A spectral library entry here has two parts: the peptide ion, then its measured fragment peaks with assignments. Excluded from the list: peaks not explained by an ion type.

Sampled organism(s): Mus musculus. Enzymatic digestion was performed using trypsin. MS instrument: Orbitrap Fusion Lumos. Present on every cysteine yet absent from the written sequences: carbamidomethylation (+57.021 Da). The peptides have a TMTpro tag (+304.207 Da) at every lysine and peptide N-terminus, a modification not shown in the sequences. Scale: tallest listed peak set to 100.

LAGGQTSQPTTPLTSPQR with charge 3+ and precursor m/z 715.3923
<pre>
167.081	6 = internal SP-H2O
171.112	4 = internal PT-CO
175.119	14 = y1
181.097	12 = internal PT-H2O
185.092	8 = internal SP
186.087	5 = internal GQ
199.107	6 = internal PT
216.097	6 = internal SQ
226.118	8 = internal QP
243.108	4 = internal GGQ
305.214	25 = intact tag
383.203	19 = y3-NH3
390.303	8 = a1
400.230	11 = y3
418.298	41 = b1
470.234	5 = y4-NH3
487.261	14 = y4
489.335	42 = b2
546.356	33 = b3
588.309	19 = y5
603.378	44 = b4
701.393	10 = y6
703.440	11 = a5
731.436	44 = b5
781.420	8 = y7-NH3
798.446	71 = y7
832.484	15 = b6
899.492	13 = y8
901.504	10 = b7-H2O
919.516	9 = b7
1000.542	18 = y9
1047.572	7 = b8
1079.583	10 = y10-H2O
1080.573	5 = y10-NH3
1097.592	100 = y10
1225.651	7 = y11
</pre>
Confidence: near certain, 99%

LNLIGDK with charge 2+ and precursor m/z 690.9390
<pre>
200.139	8 = internal NL-CO
228.134	9 = internal NL
305.214	76 = intact tag
390.303	45 = a1
418.298	94 = b1
451.319	100 = y1
504.345	10 = a2
532.341	81 = b2
566.346	17 = y2
617.429	37 = a3
623.367	69 = y3
645.425	76 = b3
730.514	12 = a4
736.451	33 = y4
758.508	36 = b4
815.530	9 = b5
849.534	14 = y5
930.556	30 = b6
963.578	22 = y6
</pre>
Confidence: near certain, 99%

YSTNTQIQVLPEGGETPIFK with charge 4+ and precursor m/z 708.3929
<pre>
120.080	18 = imm(F)
136.075	5 = imm(Y)
305.214	30 = intact tag
341.145	5 = internal PEGG
451.319	100 = y1
468.277	13 = b1
470.187	6 = internal PEGGE
555.309	6 = b2
598.388	41 = y2
656.357	13 = b3
711.473	5 = y3
770.399	16 = b4
808.524	20 = y4
853.437	17 = b5-H2O
871.446	10 = b5
907.517	16 = y14-H2O++
999.506	18 = b6
1112.589	6 = b7
</pre>
Confidence: near certain, 99%

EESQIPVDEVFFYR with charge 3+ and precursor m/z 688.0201
<pre>
120.081	16 = imm(F)
136.075	14 = imm(Y)
169.133	25 = internal PV-CO
175.119	16 = y1
197.128	9 = internal PV
229.118	3 = internal EV
245.076	6 = internal DE
305.214	15 = intact tag
312.155	12 = internal PVD
321.156	6 = y2-NH3
338.182	4 = y2
344.145	10 = internal VDE
406.262	4 = a1
434.256	28 = b1
441.198	15 = internal PVDE
468.224	4 = y3-NH3
485.250	6 = y3
540.266	6 = internal PVDEV
563.299	36 = b2
622.335	3 = a3
632.320	42 = y4
650.331	27 = b3
731.386	21 = y5
750.395	25 = a4
760.379	18 = b4-H2O
778.389	86 = b4
842.419	4 = y6-H2O
860.429	33 = y6
863.478	6 = a5
891.481	23 = b5
975.455	54 = y7
1074.524	21 = y8
1153.558	4 = y9-H2O
1171.576	100 = y9
</pre>
Confidence: near certain, 99%

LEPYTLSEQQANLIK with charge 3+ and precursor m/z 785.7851
<pre>
136.075	23 = imm(Y)
183.112	4 = internal LS-H2O
199.071	6 = internal SE-H2O
201.123	5 = internal LS
217.081	9 = internal SE
257.124	6 = internal QQ
299.171	4 = internal ANL
305.214	34 = intact tag
345.140	7 = internal SEQ
390.303	9 = a1
418.298	32 = b1
451.319	100 = y1
547.340	50 = b2
564.403	38 = y2
677.487	8 = y3
791.530	15 = y4
807.456	31 = b4
862.566	9 = y5
880.512	5 = a5
890.494	18 = b5-H2O
908.503	18 = b5
1003.568	6 = b6-H2O
1021.588	11 = b6
1090.612	5 = b7-H2O
1108.618	6 = b7
1237.660	8 = b8
1365.712	4 = b9
</pre>
Confidence: near certain, 99%